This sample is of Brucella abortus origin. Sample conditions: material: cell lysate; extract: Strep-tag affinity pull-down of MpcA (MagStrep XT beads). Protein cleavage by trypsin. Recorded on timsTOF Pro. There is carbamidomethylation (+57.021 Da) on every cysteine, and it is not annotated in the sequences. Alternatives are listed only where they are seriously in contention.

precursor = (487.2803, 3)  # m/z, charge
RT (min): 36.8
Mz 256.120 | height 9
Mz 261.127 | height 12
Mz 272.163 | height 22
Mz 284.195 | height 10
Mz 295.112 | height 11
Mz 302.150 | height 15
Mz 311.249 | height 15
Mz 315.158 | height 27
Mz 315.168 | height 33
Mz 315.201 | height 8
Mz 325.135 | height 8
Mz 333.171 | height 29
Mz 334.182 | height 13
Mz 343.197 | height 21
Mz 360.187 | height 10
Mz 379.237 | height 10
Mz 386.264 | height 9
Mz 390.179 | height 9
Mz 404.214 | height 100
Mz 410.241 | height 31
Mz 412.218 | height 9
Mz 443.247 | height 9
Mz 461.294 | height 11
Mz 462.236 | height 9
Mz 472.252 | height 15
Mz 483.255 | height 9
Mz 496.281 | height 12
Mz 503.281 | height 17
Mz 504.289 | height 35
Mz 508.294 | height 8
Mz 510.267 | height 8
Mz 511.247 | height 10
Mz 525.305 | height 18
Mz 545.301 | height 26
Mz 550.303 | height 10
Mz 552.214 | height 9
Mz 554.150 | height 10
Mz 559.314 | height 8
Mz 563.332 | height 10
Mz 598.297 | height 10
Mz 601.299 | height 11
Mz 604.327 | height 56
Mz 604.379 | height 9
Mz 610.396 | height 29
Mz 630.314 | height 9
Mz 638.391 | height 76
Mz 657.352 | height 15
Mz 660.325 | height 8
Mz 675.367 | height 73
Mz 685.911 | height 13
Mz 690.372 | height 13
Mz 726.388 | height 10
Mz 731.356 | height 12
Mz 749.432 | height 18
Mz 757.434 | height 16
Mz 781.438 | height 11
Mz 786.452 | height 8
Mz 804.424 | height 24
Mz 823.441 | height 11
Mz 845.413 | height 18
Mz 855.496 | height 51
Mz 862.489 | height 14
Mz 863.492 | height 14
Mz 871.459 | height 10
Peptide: GEKLPIFATVAEGK [firm]
Modifications: none
Formula: C67H110N16O20
Calculated monoisotopic mass: 1458.8082 Da
Error: +7.4 ppm
Explained intensity: 46%
Bond coverage: 9 of 13
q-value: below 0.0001
Protein match: Succinate--CoA ligase [ADP-forming] subunit alpha (sucD, Q57AX3)
Observed mass: 1458.819 Da
Assigned peaks: 272.163: internal ATV | 315.168: b3 | 333.171: y3 | 343.197: internal ATVA | 404.214: y4 | 410.241: b4-H2O | 503.281: y5 | 525.305: b5 | 604.327: y6 | 610.396: a6 | 638.391: b6 | 657.352: b13++ | 675.367: y7 | 804.424: y8-H2O